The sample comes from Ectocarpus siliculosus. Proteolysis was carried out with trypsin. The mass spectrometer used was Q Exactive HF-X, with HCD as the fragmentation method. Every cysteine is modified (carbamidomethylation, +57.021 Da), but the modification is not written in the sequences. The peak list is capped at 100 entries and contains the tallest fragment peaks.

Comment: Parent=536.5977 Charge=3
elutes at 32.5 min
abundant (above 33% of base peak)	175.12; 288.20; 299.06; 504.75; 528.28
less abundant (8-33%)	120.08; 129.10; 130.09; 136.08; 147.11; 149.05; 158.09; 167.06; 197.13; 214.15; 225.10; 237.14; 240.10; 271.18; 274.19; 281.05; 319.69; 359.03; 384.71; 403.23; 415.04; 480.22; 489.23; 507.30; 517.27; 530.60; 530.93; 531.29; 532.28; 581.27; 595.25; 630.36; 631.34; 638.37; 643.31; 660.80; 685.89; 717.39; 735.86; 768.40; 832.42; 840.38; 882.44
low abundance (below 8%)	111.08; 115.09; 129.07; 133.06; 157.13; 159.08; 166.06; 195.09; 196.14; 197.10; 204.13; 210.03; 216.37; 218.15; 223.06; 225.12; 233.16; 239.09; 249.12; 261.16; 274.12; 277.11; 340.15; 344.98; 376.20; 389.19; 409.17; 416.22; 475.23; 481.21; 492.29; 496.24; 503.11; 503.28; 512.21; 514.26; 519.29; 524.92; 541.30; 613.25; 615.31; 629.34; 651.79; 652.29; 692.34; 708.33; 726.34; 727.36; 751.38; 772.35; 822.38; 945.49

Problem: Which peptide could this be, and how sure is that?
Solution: HSGTETLNHVEDLR 99%

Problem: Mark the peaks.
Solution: 158.09 = y1-NH3, 175.12 = y1, 197.10 = a2, 225.10 = b2, 271.18 = y2-NH3, 288.20 = y2, 384.71 = y6++, 403.23 = y3, 480.22 = b9-H2O++, 481.21 = internal HVED, 489.23 = b9++, 512.21 = b5, 530.60 = prec-H2O+++, 530.93 = prec-NH3+++, 532.28 = y4, 595.25 = b6-H2O, 631.34 = y5, 651.79 = b12-H2O++, 652.29 = b12-NH3++, 660.80 = b12++, 692.34 = y12++, 708.33 = b7-H2O, 726.34 = b7, 727.36 = y13-NH3++, 735.86 = y13++, 768.40 = y6, 840.38 = b8, 882.44 = y7

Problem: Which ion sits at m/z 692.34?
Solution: The identity of the m/z 692.34 peak is y12++: the last 12 residues (GTETLNHVEDLR), charge 2+.

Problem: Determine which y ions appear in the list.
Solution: y1, y2, y3, y4, y5, y6, y7, y12 and y13.

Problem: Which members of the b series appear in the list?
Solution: b2, b5, b7, b8, b9 and b12.

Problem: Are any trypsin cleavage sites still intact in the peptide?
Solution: None.